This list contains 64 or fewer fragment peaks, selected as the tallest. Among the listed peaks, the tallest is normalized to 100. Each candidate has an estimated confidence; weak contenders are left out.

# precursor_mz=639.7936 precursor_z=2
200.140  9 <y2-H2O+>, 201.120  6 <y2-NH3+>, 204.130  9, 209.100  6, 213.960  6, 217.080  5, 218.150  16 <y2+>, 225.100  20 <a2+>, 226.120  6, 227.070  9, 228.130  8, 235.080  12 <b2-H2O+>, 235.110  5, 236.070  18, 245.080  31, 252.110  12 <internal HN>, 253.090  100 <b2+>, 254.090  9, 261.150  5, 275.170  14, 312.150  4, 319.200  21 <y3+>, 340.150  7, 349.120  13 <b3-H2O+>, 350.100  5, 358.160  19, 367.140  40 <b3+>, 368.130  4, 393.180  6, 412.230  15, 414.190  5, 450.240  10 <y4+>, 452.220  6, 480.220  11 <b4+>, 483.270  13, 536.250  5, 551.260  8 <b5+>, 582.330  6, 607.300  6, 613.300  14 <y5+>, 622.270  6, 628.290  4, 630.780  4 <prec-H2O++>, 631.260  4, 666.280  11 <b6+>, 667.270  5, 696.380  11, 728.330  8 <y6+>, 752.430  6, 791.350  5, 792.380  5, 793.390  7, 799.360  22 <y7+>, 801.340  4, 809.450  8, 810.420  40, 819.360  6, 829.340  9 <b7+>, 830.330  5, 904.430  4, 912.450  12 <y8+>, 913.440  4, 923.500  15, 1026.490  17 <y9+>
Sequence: DHNIADYMTAK
Match confidence: near certain, 99%
Chemical formula: C54H83N15O19S | Calculated mass: 1277.5710 Da | Precursor mass error: +1.3 ppm | Share of listed intensity explained: 50% | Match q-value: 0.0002 | Protein: Pre-mRNA-processing-splicing factor 8 (Prpf8, G3V6H2) | Location: 1002-1012 | Protein's organism: Rattus norvegicus | Measured neutral mass: 1277.573 Da | Cleavage: one end was not made by the enzyme

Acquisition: The specimen is from Rattus norvegicus. The study compares the hepatotoxicity of 3-n-butylphthalide and its major metabolites in primary human and rat hepatocytes, and maps covalent protein adducts formed by the reactive metabolite 3-OH-NBP. It also tests whether glutathione or N-acetylcysteine reduces these adducts. The single deposited run appears to be a control sample from rat hepatocytes. Primary rat hepatocyte proteins digested and analysed by LC-MS/MS on a Q Exactive HF-X to identify 3-OH-NBP-modified Cys, Lys and Ser sites. Digestion of the proteins employed trypsin. The peptides were measured on Q Exactive HF-X.